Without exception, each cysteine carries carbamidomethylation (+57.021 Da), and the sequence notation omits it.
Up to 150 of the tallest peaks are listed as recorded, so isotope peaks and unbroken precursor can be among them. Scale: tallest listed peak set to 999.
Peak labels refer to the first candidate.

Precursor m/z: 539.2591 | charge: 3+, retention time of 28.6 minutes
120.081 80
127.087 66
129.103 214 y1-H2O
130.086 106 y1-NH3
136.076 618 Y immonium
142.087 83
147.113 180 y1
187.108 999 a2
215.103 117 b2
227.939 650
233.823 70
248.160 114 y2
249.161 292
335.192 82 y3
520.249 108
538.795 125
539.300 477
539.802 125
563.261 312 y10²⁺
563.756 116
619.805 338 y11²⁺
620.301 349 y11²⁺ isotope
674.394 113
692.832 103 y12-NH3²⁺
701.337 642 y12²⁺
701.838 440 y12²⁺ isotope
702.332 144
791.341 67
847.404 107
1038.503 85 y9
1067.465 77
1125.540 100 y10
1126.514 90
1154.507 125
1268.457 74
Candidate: DVYLSPRDDGYSTK (0.99)
Modified residues: none
Chemical formula: C70H106N18O26
Calculated monoisotopic mass: 1614.7526 Da
Precursor mass error: +1.8 ppm
Bond coverage: 7 of 13
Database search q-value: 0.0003
Measured neutral mass: 1614.755 Da
Residues whose order the peaks leave open: D1-V2, P6-Y11

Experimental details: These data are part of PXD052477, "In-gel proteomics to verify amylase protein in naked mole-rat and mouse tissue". Species listed for the study: Mus musculus and Heterocephalus glaber. Sample details: extract: in-gel tryptic digest. Digest: trypsin. Precursors were fragmented using HCD; instrument: Orbitrap Exploris 480.